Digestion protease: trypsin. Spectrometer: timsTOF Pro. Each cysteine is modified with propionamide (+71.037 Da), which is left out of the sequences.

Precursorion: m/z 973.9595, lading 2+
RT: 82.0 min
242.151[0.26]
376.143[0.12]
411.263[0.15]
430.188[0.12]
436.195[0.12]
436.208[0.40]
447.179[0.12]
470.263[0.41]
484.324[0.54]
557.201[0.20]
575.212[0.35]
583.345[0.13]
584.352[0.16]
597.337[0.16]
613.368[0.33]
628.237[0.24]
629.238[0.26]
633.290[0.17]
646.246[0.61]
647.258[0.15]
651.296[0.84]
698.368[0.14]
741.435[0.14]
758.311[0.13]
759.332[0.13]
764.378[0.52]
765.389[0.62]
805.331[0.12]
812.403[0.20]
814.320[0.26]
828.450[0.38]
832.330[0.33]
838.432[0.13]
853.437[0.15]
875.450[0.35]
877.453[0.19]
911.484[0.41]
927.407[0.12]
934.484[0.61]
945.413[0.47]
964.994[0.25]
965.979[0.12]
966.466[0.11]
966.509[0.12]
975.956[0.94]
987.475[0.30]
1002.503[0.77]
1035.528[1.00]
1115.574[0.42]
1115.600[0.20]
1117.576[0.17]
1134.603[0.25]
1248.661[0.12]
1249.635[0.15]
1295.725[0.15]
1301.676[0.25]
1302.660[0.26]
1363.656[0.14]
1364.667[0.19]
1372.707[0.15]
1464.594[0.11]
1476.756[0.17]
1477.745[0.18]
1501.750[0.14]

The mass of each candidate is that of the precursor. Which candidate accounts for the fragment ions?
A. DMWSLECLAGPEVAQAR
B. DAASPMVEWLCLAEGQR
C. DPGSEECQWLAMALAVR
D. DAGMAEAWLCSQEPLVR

DAGMAEAWLCSQEPLVR, choice D.

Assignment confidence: very high, 99%
Ion assignments:
484.324	y4
613.368	y5
741.435	y6
828.450	y7
1002.503	y8
1115.600	y9
1301.676	y10
1372.707	y11
1501.750	y12
575.212	b6
646.246	b7
832.330	b8
945.413	b9
557.201	b6-H2O
628.237	b7-H2O
814.320	b8-H2O
927.407	b9-H2O
Likely also present: LQVELDNVTGLLSQSDSK, 2+, precursor 973.50. Ions: b2 242.151, y4 436.208, b4 470.263, b5 583.345, y6 651.296, b6 698.368, y7 764.378, b8 911.484, y9 934.484, y10 1035.528, y11 1134.603, b12 1295.725, y14 1476.756